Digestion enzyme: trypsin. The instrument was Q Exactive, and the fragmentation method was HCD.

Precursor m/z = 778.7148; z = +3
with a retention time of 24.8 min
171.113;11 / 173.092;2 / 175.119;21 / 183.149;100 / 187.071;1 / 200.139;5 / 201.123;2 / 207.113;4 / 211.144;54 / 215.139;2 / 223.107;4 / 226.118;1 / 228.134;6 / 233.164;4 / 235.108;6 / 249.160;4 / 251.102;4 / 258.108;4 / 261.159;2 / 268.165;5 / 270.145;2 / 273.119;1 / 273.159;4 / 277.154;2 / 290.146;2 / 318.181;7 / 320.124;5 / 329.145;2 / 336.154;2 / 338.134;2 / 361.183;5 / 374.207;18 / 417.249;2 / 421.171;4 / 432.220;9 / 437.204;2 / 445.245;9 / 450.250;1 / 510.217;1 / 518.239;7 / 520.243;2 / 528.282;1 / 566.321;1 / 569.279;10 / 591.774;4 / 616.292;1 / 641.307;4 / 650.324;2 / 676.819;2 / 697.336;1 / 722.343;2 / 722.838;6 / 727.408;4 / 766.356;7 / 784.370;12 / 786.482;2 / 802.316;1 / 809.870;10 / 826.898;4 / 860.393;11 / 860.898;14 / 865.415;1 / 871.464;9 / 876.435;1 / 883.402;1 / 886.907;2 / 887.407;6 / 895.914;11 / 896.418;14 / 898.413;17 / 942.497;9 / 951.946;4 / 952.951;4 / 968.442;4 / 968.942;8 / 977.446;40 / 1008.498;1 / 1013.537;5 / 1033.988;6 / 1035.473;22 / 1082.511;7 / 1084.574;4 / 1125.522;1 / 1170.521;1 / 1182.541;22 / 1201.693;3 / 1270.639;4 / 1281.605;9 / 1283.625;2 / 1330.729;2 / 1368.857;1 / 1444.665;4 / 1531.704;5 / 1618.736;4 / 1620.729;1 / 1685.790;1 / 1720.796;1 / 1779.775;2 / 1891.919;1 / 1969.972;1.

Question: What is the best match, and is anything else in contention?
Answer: AVPIYATSSYVFHNSQHAADR (prob. 99%)

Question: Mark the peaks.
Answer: {"b2": 171.113, "internal AT": 173.092, "y1": 175.119, "internal PI-CO": 183.149, "internal AD": 187.071, "internal YA-CO": 207.113, "internal PI": 211.144, "internal SY-CO": 223.107, "internal YA": 235.108, "internal IY-CO": 249.160, "internal SY": 251.102, "internal AAD": 258.108, "b3": 268.165, "y2-NH3": 273.119, "internal IY": 277.154, "y2": 290.146, "internal SSY-H2O": 320.124, "internal YAT": 336.154, "internal SSY": 338.134, "y3": 361.183, "internal PIY": 374.207, "y4": 432.220, "internal SSYV": 437.204, "internal PIYA": 445.245, "y9++": 518.239, "y5": 569.279, "y10++": 591.774, "y11++": 641.307, "y6": 697.336, "y12++": 722.838, "y13++": 766.356, "y7": 784.370, "y14++": 809.870, "y15++": 860.393, "y15++ 13C": 860.898, "y16-H2O++": 886.907, "y16-NH3++": 887.407, "y16++": 895.914, "y16++ 13C": 896.418, "y8": 898.413, "y17-H2O++": 968.442, "y17-H2O++ 13C": 968.942, "y17++": 977.446, "y18++": 1033.988, "y9": 1035.473, "y19++": 1082.511, "y10": 1182.541, "y11": 1281.605, "y12": 1444.665, "y13": 1531.704, "y14": 1618.736}
Likely co-fragmented peptide: SSIGEAAAGSPVNLER [z=2] - y3 417.249, b7 616.292, y6 727.408, y8 871.464, y9 942.497, y10 1013.537, y11 1084.574, y13 1270.639